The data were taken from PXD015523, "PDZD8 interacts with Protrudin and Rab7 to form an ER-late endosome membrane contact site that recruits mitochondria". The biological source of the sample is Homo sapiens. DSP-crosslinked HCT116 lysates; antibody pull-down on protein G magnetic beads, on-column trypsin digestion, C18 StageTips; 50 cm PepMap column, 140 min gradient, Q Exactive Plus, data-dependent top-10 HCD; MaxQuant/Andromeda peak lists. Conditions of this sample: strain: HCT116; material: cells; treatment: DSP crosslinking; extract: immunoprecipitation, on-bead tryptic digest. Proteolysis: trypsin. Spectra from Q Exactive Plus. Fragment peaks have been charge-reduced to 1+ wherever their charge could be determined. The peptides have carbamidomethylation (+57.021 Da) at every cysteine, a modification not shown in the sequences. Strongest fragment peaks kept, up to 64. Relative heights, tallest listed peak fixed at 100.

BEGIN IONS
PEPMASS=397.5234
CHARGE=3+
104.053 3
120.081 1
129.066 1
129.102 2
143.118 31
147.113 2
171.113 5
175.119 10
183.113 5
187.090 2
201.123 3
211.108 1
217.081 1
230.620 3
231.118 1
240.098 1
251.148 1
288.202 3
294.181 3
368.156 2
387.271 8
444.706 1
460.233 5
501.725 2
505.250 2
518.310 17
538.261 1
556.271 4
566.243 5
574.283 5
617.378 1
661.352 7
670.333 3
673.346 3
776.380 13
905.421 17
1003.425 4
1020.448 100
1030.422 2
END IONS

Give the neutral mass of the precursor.
First m/z − 1.00728, then × 3: 1189.548 Da.

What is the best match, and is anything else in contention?
  GLDEDRGSWR - 99%

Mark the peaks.
175.119 → y1
505.250 → y4
661.352 → y5
776.380 → y6
905.421 → y7
1020.448 → y8
171.113 → b2
1003.425 → y8-NH3
501.725 → y8-H2O(2+)
143.118 → a2

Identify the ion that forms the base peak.
The peak at m/z 1020.448 is y8: the last 8 residues (DEDRGSWR), charge 1+.

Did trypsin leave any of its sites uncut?
1 in total, after R6.

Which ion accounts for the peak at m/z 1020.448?
At m/z 1020.448 the ion is y8, which denotes the last 8 residues (DEDRGSWR), charge 1+.